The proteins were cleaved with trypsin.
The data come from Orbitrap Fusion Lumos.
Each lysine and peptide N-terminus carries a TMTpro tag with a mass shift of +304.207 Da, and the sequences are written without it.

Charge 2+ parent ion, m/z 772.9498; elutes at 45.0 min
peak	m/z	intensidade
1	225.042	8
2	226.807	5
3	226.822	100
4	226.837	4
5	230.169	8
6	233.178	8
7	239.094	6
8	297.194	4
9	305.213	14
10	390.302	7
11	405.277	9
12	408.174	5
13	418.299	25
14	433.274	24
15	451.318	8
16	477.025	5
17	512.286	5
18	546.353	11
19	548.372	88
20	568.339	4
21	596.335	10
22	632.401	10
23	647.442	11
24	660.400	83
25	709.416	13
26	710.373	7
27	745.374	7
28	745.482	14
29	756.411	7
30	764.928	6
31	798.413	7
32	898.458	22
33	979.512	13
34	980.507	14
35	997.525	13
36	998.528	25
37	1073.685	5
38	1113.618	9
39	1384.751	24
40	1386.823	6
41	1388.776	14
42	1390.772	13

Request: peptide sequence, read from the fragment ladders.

The uncharged mass of the precursor at m/z 772.9498 (2+) is 1543.885 Da.

y-ion series, C-terminus onward, starting at 19.018 (water plus a proton):
y1 451.318: +432.300 = K(+304.21)
y2 548.372: +97.054 = P
y3 647.442: +99.070 = V
Intact peptide (MH+) less the final y ion: 897.45 = a stretch of undetermined residues

The b series is read from the N-terminus and starts from a proton (1.007):
b1 433.274: +432.267 = Q with the terminal +304.21
b2 596.335: +163.061 = Y
b3 710.373: +114.038 = N
b5 898.458: +188.085 = a gap consistent with S + T
b6 997.525: +99.067 = V
Step from the final b ion to the whole peptide (MH+ - H2O): 529.36 = a gap consistent with K(+304.21) + P

So far the sequence reads QYN[gap 188.085]VPK, with masses in place of the unread parts.

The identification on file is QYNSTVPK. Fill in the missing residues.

The gap of 188.085 is ST, calculated 188.080.
The peptide's calculated mass is 1543.886 Da.

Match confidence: high
What each peak is: 305.213 = tag ion, 405.277 = a1, 433.274 = b1, 451.318 = y1, 548.372 = y2, 568.339 = a2, 596.335 = b2, 647.442 = y3, 710.373 = b3, 898.458 = b5, 979.512 = b6-H2O, 980.507 = b6-NH3, 997.525 = b6